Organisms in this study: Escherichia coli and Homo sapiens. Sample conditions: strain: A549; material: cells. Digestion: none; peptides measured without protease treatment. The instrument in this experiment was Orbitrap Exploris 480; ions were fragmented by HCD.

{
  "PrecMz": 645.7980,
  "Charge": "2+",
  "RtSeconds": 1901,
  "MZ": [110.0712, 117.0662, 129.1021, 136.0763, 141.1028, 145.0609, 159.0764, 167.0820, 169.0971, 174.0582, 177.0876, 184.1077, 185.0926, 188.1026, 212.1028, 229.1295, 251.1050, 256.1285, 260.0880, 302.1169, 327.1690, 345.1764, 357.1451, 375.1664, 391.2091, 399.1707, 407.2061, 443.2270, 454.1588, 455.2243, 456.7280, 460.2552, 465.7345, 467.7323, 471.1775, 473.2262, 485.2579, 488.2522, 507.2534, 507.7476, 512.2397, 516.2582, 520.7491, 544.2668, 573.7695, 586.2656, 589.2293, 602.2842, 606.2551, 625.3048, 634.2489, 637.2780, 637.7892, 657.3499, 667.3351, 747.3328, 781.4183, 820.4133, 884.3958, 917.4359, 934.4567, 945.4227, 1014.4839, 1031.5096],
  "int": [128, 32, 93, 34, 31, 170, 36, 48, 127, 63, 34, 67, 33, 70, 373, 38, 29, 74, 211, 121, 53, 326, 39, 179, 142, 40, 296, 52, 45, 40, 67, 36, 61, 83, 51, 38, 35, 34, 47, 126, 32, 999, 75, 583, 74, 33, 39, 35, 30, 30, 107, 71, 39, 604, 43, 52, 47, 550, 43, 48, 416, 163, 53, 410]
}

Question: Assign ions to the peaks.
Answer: y2 +MT at 251.1050; y3 +R at 407.2061; y4 +H at 544.2668; y5 +L at 657.3499; y6 +Y at 820.4133; y7 +N at 934.4567; y7 2+ at 467.7323; y8 +P at 1031.5096; y8 2+ at 516.2582; y9 2+ +D at 573.7695; y10 2+ +G at 602.2842; b2 +SG at 145.0609; b3 +D at 260.0880; b4 +P at 357.1451; b6 +NY at 634.2489; b7 +L at 747.3328; b8 +H at 884.3958; b9 2+ +R at 520.7491; b10 2+ +M at 586.2656; y7-NH3 at 917.4359; y8-NH3 at 1014.4839; y8-H2O 2+ at 507.2534; y8-NH3 2+ at 507.7476; b5-NH3 at 454.1588; b9-NH3 2+ at 512.2397; a2 at 117.0662; a6 at 606.2551; prec-NH3 2+ at 637.2780; int(PN-CO) at 184.1077; int(PN) at 212.1028; int(PNY) at 375.1664; int(PNYL) at 488.2522; int(PNYLH) at 625.3048; immonium H at 110.0712; immonium Y at 136.0763

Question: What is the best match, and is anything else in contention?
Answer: SGDPNYLHRMT
Probability: 99%

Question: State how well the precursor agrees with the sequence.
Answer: That is an error of -0.6 ppm, since the calculated m/z is 645.7984.

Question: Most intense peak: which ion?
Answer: m/z 516.2582 is assigned as y8 2+, that is, the last 8 residues (PNYLHRMT), charge 2+.

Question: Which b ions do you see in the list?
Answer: b2, b3, b4, b6, b7, b8, b9 and b10.